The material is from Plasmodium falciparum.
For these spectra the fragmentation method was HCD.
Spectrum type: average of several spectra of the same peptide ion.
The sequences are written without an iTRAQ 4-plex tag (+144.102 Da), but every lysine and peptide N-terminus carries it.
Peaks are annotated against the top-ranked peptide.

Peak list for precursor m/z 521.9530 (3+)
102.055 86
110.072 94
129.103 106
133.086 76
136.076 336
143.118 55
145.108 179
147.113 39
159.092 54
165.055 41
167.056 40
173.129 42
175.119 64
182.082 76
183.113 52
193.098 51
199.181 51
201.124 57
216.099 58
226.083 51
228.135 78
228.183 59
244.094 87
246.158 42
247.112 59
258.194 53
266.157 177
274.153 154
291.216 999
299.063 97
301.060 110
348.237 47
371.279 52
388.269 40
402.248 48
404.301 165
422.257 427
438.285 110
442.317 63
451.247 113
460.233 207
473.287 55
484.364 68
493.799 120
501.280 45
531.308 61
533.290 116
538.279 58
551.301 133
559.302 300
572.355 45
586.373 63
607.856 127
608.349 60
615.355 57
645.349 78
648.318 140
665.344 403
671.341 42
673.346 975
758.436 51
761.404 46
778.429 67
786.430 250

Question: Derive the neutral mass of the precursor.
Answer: 1562.837 Da = 3 × (m/z − 1.00728).

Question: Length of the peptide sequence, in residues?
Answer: The peptide is 10 residues long.

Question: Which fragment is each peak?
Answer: 291.216 y1 | 673.346 b4 | 422.257 y2 | 665.344 y4 | 559.302 b3 | 786.430 b5 | 460.233 b2 | 145.108 tag ion | 274.153 b1 | 648.318 y4-NH3 | 551.301 y3 | 533.290 y3-H2O | 244.094 int NE | 102.055 immonium E | 228.135 int NI | 645.349 a4 | 778.429 y5 | 531.308 a3 | 216.099 int NE-CO | 159.092 immonium W | 758.436 a5 | 226.083 int NE-H2O | 761.404 y5-NH3 | 246.158 a1

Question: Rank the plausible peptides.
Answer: EWVNILNEMK
Probability: 99%